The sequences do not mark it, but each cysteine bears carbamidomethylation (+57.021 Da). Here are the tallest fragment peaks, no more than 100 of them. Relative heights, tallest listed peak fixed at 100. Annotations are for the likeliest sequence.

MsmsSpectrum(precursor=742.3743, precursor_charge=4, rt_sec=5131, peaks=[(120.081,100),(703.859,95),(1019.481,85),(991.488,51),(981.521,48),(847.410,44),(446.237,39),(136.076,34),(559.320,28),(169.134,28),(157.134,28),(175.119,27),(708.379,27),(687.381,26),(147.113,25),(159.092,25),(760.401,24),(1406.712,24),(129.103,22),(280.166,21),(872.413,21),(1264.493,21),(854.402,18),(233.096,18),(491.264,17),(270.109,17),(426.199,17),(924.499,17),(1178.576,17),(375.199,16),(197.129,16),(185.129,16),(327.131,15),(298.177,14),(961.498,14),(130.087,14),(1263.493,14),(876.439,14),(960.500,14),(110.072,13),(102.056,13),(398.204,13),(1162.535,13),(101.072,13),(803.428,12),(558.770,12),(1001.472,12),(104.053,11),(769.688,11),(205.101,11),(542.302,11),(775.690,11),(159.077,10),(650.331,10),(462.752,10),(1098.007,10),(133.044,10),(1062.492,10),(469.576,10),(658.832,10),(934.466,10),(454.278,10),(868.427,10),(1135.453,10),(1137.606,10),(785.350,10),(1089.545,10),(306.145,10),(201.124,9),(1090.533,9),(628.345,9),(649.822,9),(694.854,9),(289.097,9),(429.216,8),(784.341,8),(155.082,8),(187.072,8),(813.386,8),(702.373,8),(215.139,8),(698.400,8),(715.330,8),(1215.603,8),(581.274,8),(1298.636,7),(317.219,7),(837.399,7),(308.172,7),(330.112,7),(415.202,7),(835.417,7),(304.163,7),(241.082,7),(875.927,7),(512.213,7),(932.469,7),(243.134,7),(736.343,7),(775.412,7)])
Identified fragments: 120.081 F immonium, 703.859 y14^2, 1019.481 b9, 991.488 a9, 981.521 y9, 169.134 internal PV-CO, 147.113 y1, 760.401 y15^2, 1406.712 y14, 129.103 y1-H2O, 280.166 internal PVT-H2O, 872.413 b8, 854.402 b8-H2O, 233.096 internal TM, 491.264 y9^2, 270.109 internal PGD, 426.199 internal PGDGV, 924.499 y8, 197.129 internal PV, 327.131 internal PGDG, 298.177 internal PVT, 130.087 y1-NH3, 876.439 y17^2, 110.072 H immonium, 102.056 a1, 558.770 b10^2, 1001.472 b9-H2O, 104.053 M immonium, 205.101 internal TM-CO, 542.302 internal PVTML, 159.077 internal EG-CO, 462.752 y8^2, 469.576 y14^3, 658.832 b12^2, 454.278 y4, 1137.606 y11, 201.124 internal VT, 649.822 b12-H2O^2, 694.854 y14-H2O^2, 429.216 internal PVTM, 155.082 internal PG, 187.072 internal EG, 215.139 internal EL-CO, 698.400 y6, 1215.603 b11, 1298.636 b12-H2O, 317.219 y3, 308.172 internal HAV, 243.134 internal EL
Assignment: EDVRVEGSFPVTMLPGDGVGPELMHAVK (almost certain, 99%)
Modified residues: none
Theoretical neutral mass: 2965.4678 Da
Precursor error: +0.1 ppm
Organism: Homo sapiens
Observed mass: 2965.468 Da
Order not shown by the fragments: E1-S8, P15-D17, G18-V19, P21-E22, L23-M24, A26-V27

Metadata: Material from Homo sapiens was analysed. The sample: material: kidney tissue; method: LC-MS/MS, Q Exactive HF. The spectra were recorded with HCD fragmentation.